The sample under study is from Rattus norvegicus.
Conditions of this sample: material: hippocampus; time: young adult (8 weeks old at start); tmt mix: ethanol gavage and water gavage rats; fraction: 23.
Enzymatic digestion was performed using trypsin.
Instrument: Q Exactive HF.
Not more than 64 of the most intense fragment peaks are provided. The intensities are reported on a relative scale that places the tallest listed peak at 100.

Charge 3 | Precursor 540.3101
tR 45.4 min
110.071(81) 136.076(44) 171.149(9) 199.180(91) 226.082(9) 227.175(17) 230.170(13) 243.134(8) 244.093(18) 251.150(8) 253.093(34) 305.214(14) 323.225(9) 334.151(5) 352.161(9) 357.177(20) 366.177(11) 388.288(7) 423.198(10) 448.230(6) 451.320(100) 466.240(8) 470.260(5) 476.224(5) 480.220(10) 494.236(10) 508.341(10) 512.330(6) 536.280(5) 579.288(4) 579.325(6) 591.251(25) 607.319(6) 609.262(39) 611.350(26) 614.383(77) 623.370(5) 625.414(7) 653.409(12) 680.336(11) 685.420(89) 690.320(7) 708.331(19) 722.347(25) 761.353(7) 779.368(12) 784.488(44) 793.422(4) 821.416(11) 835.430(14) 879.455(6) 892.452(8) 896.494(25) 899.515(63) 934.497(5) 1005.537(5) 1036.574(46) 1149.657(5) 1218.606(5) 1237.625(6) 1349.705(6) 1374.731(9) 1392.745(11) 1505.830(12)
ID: IIENLHDVAYK[TMTpro]
Match probability: 99%
Modifications: a TMTpro tag on K11 | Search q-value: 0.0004 | Observed mass: 1617.908 Da
What each peak is:
110.071(81)[H immonium] 136.076(44)[Y immonium] 171.149(9)[n/a] 199.180(91)[a2] 226.082(9)[int. EN-H2O] 227.175(17)[b2] 230.170(13)[n/a] 243.134(8)[int. IE] 244.093(18)[int. EN] 251.150(8)[int. LH] 253.093(34)[int. HD] 305.214(14)[intact tag] 323.225(9)[n/a] 334.151(5)[n/a] 352.161(9)[int. HDV] 357.177(20)[int. IEN] 366.177(11)[int. LHD] 388.288(7)[n/a] 423.198(10)[int. HDVA] 448.230(6)[n/a] 451.320(100)[y1] 466.240(8)[n/a] 470.260(5)[b4] 476.224(5)[n/a] 480.220(10)[int. NLHD] 494.236(10)[int. ENLH] 508.341(10)[n/a] 512.330(6)[n/a] 536.280(5)[n/a] 579.288(4)[n/a] 579.325(6)[n/a] 591.251(25)[n/a] 607.319(6)[n/a] 609.262(39)[n/a] 611.350(26)[n/a] 614.383(77)[y2] 623.370(5)[n/a] 625.414(7)[n/a] 653.409(12)[n/a] 680.336(11)[n/a] 685.420(89)[y3] 690.320(7)[n/a] 708.331(19)[n/a] 722.347(25)[n/a] 761.353(7)[n/a] 779.368(12)[n/a] 784.488(44)[y4] 793.422(4)[n/a] 821.416(11)[n/a] 835.430(14)[b7] 879.455(6)[n/a] 892.452(8)[n/a] 896.494(25)[n/a] 899.515(63)[y5] 934.497(5)[b8] 1005.537(5)[b9] 1036.574(46)[y6] 1149.657(5)[y7] 1218.606(5)[n/a] 1237.625(6)[n/a] 1349.705(6)[n/a] 1374.731(9)[y9-H2O] 1392.745(11)[y9] 1505.830(12)[y10]